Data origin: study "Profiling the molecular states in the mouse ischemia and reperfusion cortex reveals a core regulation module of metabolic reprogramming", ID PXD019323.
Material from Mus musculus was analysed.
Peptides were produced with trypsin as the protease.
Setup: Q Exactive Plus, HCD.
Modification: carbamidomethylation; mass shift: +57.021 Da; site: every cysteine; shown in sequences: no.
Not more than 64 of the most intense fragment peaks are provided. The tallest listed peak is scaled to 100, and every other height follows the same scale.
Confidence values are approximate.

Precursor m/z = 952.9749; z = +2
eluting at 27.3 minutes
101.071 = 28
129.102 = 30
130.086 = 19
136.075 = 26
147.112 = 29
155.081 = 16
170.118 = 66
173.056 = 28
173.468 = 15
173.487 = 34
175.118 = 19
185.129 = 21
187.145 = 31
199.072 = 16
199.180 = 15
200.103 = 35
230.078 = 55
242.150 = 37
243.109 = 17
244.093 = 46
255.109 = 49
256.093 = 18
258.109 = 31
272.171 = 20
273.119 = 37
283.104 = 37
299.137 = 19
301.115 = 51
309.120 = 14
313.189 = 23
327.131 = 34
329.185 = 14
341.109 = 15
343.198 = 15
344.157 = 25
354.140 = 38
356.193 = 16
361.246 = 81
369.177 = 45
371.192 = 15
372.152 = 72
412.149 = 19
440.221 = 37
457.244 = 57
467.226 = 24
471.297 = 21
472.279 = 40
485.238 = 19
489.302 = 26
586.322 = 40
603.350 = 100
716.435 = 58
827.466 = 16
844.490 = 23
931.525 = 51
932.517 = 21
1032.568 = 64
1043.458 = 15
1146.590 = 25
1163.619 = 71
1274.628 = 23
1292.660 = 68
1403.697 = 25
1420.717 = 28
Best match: GDGAALQEMTSQINQK(hib)K - 0.90
Calculated monoisotopic mass: 1903.9309 Da
Error: +2.3 ppm
Explained intensity: 75%
Bonds covered: 15 of 16
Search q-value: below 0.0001
From protein: Pre-rRNA-processing protein TSR2 homolog (Tsr2, Q8C8T8)
Protein positions: 103-119
Taxon: Mus musculus
Observed mass: 1903.935 Da
Order taken from the database: G1-D2
Peaks accounted for: y_1 147.112; y_2 361.246; y_3 489.302; y_4 603.350; y_5 716.435; y_6 844.490; y_7 931.525; y_8 1032.568; y_9 1163.619; y_10 1292.660; y_11 1420.717; b_2 173.056; b_3 230.078; b_4 301.115; b_5 372.152; b_6 485.238; y_1-H2O 129.102; y_1-NH3 130.086; y_3-H2O 471.297; y_3-NH3 472.279; y_4-NH3 586.322; y_6-NH3 827.466; y_9-NH3 1146.590; y_10-H2O 1274.628; y_11-NH3 1403.697; b_4-H2O 283.104; b_5-H2O 354.140; b_6-H2O 467.226; b_11-H2O 1043.458; a_4 273.119; a_5 344.157; a_6 457.244; AL internal 185.129; GAA internal 200.103; LQ internal 242.150; NQ internal 243.109; DGA internal 244.093; QE internal 258.109; ALQ internal 313.189; SQI internal 329.185; QK(hib) internal 343.198; QIN internal 356.193; LQE internal 371.192; imm Q 101.071